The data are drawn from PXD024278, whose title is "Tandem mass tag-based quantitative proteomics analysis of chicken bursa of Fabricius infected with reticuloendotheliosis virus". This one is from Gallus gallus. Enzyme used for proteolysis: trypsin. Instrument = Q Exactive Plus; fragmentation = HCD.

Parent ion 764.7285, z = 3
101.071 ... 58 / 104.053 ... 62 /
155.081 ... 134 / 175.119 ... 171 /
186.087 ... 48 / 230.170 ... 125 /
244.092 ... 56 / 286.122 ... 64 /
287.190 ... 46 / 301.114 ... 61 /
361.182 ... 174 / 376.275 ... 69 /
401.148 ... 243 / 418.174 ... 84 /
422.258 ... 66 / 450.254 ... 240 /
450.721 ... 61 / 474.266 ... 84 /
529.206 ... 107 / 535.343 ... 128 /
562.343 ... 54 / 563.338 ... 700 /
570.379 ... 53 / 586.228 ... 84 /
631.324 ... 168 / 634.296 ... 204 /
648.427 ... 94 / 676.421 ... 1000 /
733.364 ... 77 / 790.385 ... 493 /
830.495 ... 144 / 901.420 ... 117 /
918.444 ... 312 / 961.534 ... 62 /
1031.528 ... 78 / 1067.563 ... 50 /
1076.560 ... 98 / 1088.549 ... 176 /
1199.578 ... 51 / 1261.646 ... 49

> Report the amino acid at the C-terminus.
Arginine [R].

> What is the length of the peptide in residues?
Its length is 19 residues.

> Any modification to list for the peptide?
Yes, list a TMT 6/10/11-plex tag on the N-terminus and carbamidomethylation on C15.

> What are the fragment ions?
* 175.12 = y1
* 361.18 = y3
* 474.27 = y4
* 634.30 = y5
* 733.36 = y6
* 790.39 = y7
* 918.44 = y8
* 1031.53 = y9
* 1088.55 = y10
* 287.19 = b1
* 450.25 = b2
* 563.34 = b3
* 676.42 = b4
* 830.50 = b6
* 961.53 = b7
* 1076.56 = b8
* 1261.65 = b10
* 901.42 = y8-NH3
* 450.72 = y8-H2O++
* 1199.58 = y11-NH3
* 422.26 = a2
* 535.34 = a3
* 648.43 = a4
* 155.08 = PG internal
* 186.09 = QG internal
* 244.09 = DQ internal
* 286.12 = PGM internal
* 301.11 = DQG internal
* 401.15 = PGMD internal
* 529.21 = PGMDQ internal
* 586.23 = PGMDQG internal
* 101.07 = Q immonium
* 104.05 = M immonium
* 230.17 = tag ion

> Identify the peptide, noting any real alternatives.
  [TMT6plex]-GYIIPGMDQGLQGVC[Carbamidomethyl]IGER: 99%